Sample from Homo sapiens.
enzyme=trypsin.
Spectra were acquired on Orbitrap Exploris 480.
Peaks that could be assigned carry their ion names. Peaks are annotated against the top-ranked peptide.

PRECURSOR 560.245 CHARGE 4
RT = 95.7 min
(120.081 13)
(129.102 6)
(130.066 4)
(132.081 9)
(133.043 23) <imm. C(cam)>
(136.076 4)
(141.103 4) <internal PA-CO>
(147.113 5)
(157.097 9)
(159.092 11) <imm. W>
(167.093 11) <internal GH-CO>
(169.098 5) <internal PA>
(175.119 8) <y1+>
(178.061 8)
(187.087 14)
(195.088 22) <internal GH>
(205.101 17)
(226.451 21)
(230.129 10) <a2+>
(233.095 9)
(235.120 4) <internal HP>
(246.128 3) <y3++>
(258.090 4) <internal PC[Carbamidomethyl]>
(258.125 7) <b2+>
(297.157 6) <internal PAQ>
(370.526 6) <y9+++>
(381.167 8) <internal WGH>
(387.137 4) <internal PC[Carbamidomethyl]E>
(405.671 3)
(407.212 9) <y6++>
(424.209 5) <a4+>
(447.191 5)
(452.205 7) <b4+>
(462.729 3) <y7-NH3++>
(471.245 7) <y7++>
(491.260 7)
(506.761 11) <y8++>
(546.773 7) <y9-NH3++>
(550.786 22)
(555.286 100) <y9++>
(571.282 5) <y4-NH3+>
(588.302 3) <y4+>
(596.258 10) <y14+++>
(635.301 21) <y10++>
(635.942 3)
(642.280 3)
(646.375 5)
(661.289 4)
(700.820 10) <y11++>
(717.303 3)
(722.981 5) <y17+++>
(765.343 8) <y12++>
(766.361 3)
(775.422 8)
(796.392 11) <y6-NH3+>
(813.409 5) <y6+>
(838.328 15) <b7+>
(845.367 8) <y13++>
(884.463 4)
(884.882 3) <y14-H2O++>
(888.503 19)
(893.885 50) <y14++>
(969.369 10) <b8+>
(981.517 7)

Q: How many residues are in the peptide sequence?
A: 18 residues.

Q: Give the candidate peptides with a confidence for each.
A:
1. AWGHPC[Carbamidomethyl]EMC[Carbamidomethyl]PAQPQPC[Carbamidomethyl]RR (0.99)

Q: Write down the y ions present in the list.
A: y1, y3, y4, y6, y7, y8, y9, y10, y11, y12, y13, y14 and y17.

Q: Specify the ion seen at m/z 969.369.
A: The m/z 969.369 peak is b8+, meaning the first 8 residues (AWGHPCEM), charge 1+.

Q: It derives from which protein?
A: Fibrillin-2 (FBN2, P35556), residues 246 to 263.